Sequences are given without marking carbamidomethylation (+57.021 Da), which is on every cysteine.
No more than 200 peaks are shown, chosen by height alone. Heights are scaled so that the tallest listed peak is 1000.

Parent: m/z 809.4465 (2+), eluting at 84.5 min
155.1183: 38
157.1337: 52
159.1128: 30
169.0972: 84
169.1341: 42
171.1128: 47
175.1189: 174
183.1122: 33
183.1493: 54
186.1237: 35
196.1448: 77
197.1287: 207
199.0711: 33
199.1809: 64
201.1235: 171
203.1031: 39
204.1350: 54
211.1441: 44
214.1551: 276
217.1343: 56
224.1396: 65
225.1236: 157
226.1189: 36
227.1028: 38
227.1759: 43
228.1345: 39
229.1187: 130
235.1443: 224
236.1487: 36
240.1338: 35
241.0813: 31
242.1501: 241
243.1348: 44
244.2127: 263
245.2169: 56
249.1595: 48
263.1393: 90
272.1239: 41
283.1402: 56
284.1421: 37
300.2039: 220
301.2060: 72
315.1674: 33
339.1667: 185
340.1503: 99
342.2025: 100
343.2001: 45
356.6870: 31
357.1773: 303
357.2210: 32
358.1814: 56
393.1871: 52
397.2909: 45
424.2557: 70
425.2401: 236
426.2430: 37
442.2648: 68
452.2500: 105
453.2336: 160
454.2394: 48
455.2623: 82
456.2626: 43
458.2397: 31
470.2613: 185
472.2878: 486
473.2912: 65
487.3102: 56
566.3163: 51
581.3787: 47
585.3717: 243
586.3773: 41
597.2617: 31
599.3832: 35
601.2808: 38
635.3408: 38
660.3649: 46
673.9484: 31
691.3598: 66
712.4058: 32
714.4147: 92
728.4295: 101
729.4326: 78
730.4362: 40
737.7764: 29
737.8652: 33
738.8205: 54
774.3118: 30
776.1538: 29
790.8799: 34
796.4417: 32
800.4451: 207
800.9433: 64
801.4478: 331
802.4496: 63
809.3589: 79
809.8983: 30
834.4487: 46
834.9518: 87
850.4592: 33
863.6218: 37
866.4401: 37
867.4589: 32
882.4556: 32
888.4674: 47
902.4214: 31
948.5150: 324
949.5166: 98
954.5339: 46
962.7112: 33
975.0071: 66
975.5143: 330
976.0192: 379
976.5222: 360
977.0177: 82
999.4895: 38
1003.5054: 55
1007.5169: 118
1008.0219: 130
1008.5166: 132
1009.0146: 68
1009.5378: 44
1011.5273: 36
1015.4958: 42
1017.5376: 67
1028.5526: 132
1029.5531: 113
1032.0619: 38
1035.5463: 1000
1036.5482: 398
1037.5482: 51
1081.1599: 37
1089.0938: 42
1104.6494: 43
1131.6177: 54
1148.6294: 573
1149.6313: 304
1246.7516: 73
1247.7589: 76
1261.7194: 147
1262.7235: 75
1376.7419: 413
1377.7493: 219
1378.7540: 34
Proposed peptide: QLDILSFSEIPISR
ID confidence: near certain
Error: +0.7 ppm | Intensity explained: 56% | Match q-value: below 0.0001 | Protein's organism: Entamoeba histolytica | Precursor neutral mass: 1616.878 Da
Peak annotations: y9 = 1035.5463; y10 = 1148.6294; y4 = 472.2878; y12 = 1376.7419; y9 13C = 1036.5482; y7 = 801.4478; y8 = 948.5150; y10 13C = 1149.6313; b3 = 357.1773; a2 = 214.1551; y5 = 585.3717; b2 = 242.1501; y12 13C = 1377.7493; precursor-H2O²⁺ = 800.4451; b3-H2O = 339.1667; b4 = 470.2613; y1 = 175.1189; int(LS) = 201.1235; b4-NH3 = 453.2336; b2-NH3 = 225.1236; y11 = 1261.7194; int(LD) = 229.1187; b4-H2O = 452.2500; int(LDI) = 342.2025; b3-NH3 = 340.1503; y8 13C = 949.5166; y6 = 714.4147; y4-NH3 = 455.2623; y11 13C = 1262.7235; a4 = 442.2648; y9-H2O = 1017.5376; y4 13C = 473.2912; b2-H2O = 224.1396; int(IL-CO) = 199.1809; precursor-H2O²⁺ 13C = 800.9433; y7 13C = 802.4496; b3 13C = 358.1814; int(IP-CO) = 183.1493; b5-NH3 = 566.3163; y9 13C2 = 1037.5482; b4-NH3 13C = 454.2394; int(IP) = 211.1441; int(EI) = 243.1348; int(IL) = 227.1759; y4-NH3 13C = 456.2626; y5 13C = 586.3773; y12 13C2 = 1378.7540; int(LS-H2O) = 183.1122; y3-H2O = 357.2210

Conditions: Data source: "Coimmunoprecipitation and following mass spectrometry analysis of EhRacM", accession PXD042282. Sample source (organism): Entamoeba histolytica HM-1:IMSS. Cleavage enzyme: trypsin. Instrument: Orbitrap Fusion Lumos.